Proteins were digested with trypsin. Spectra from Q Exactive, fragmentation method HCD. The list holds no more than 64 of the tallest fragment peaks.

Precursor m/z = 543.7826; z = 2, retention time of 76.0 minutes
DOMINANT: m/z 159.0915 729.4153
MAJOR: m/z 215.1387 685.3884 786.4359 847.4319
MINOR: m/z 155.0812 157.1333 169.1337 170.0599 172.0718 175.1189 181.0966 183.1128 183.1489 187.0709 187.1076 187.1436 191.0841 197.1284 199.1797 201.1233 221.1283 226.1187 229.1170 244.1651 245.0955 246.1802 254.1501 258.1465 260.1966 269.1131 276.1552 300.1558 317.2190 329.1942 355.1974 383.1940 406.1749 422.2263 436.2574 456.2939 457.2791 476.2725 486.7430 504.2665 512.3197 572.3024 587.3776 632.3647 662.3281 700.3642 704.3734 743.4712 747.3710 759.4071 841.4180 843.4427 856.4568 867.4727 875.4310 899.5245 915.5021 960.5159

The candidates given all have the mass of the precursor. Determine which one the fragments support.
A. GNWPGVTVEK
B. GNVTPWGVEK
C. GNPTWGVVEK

A, i.e. GNWPGVTVEK.

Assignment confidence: 99%
Peak labels:
immonium W: 159.0915
b2: 172.0718
int(PGV): 254.1501
y2-H2O: 258.1465
y2: 276.1552
int(PGVT): 355.1974
y4: 476.2725
y6: 632.3647
y7: 729.4153
y8: 915.5021